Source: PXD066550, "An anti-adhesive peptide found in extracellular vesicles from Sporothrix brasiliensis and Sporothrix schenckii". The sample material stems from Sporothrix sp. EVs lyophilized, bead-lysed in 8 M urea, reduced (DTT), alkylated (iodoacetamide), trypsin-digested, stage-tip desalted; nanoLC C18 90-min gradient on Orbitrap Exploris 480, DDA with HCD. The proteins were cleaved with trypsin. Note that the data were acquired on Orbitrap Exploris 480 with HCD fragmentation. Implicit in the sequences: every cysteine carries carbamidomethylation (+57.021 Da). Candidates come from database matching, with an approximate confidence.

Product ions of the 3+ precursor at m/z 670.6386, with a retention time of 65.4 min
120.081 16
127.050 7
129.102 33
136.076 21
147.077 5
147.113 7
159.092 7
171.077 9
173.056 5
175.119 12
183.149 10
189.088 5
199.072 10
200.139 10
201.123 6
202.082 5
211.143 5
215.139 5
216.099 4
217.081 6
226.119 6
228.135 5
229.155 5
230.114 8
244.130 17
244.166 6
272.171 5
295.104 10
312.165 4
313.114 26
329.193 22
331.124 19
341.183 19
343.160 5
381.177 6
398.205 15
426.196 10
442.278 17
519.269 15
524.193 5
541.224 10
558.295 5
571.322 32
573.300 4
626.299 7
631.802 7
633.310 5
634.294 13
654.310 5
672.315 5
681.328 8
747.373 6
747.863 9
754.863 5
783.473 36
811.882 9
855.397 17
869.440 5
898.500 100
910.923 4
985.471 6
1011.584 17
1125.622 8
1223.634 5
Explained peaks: 175.119: y1 +R; 519.269: y4 +ASW; 634.294: y5 +D; 747.373: y6 +L; 681.328: y11 2+; 754.863: y12 2+ +F; 811.882: y13 2+ +N; 855.397: y14 2+ +S; 173.056: b2 +GD; 672.315: y11-H2O 2+; 120.081: immonium F; 159.092: immonium W
Sequences that fit:
* GDQSNFVRDDELDASWR, probability 99%
Elemental formula: C84H124N26O32; Theoretical neutral mass: 2008.8875 Da; Error: +3.2 ppm; Explained intensity: 16%; Cleavages seen: 9 of 16; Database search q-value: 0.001; Observed mass: 2008.894 Da